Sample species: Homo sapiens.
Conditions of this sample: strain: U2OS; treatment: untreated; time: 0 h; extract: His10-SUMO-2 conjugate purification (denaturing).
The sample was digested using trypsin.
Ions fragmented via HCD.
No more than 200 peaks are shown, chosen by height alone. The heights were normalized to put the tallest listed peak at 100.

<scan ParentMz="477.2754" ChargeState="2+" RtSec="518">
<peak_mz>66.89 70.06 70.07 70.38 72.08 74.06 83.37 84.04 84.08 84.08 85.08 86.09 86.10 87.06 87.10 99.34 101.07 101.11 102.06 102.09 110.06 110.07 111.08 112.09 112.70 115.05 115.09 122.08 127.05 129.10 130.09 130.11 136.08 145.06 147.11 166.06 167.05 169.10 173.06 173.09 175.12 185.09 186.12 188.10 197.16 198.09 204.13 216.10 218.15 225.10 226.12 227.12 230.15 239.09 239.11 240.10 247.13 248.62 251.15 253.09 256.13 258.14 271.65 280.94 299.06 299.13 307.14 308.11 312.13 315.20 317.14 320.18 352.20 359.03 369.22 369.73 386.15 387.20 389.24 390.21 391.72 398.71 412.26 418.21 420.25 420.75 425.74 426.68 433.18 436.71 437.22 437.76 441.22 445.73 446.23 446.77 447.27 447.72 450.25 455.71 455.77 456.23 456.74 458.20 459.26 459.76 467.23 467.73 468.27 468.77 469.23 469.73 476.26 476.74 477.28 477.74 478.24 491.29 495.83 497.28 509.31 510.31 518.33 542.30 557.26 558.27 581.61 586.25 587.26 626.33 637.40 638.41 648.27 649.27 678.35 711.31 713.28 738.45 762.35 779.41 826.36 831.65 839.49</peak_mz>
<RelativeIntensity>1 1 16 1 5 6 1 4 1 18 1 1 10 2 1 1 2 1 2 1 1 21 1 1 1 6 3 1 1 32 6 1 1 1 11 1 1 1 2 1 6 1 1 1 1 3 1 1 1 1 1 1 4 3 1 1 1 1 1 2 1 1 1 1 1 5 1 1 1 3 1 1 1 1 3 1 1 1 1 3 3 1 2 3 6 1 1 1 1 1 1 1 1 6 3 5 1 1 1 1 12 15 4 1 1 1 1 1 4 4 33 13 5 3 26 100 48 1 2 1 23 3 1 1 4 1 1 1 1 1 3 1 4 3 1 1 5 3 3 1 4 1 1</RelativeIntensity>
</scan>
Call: (carb)-ATTKPPPAK, probability 99%
Formula: C42H72N12O13
Theoretical neutral mass: 952.5342 Da
Precursor error: +2.2 ppm
Intensity explained: 27%
Backbone bonds with an ion: 8 of 8
Source protein: Nucleolar and coiled-body phosphoprotein 1 (NOLC1, Q14978)
Residues: 348-356
Observed mass: 952.536 Da
Order taken from the database: none
Marked peaks: 129.10 (y1-H2O), 509.31 (y5), 84.08 (imm K-NH3), 70.07 (imm P), 147.11 (y1), 115.05 (b1), 74.06 (imm T), 130.09 (y1-NH3), 420.25 (y8++), 299.13 (b3-H2O), 468.77 (precursor-H2O++ M+1), 468.27 (precursor-H2O++), 198.09 (b2-H2O), 738.45 (y7), 637.40 (y6), 315.20 (y3), 412.26 (y4), 87.06 (a1), 130.11 (y1-H2O M+1), 839.49 (y8), 216.10 (b2), 638.41 (y6 M+1), 101.11 (imm K), 320.18 (b6++), 317.14 (b3), 542.30 (b5), 218.15 (y2), 85.08 (imm K-NH3 M+1), 271.65 (b5++), 188.10 (a2)